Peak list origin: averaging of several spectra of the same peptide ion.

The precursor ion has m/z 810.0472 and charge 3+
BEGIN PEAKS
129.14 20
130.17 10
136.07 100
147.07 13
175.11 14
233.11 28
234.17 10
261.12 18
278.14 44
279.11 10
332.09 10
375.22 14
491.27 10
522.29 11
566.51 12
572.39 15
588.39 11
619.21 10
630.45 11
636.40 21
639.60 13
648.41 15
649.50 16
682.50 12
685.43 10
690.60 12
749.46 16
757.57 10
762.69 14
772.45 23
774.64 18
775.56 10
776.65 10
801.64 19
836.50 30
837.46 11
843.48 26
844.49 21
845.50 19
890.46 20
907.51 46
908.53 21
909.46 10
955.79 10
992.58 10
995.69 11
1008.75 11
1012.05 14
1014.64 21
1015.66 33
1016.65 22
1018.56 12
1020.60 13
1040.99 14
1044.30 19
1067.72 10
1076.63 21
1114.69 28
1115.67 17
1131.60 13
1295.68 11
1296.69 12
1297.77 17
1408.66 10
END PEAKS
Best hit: YNAGLM[+15.9949]FTHEDLIASLNM[+15.9949]NNK - almost certain, 99%
Monoisotopic mass: 2427.1199 Da; Explained intensity: 42%
Fragment assignments: 129.14 y(1)-18 | 136.07 immonium Y | 147.07 y(1) | 261.12 b(2)-17 or y(2) | 278.14 b(2) | 375.22 y(3) or y(6)(2+) | 522.29 y(4) | 636.40 y(5) | 648.41 b(11)(2+) or b(6)-18 | 749.46 y(6) | 836.50 y(7) | 837.46 y(7)+i | 890.46 y(8)-17 | 907.51 y(8) | 908.53 y(8)+i | 955.79 y(16)(2+) | 1012.05 y(17)(2+) | 1018.56 b(18)-18(2+) | 1020.60 y(9) | 1295.68 b(11) | 1408.66 b(12)

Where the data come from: Taxonomy: Zea mays. Acquired with HCD fragmentation. Fragment masses are of low resolution, good to about 0.5 m/z.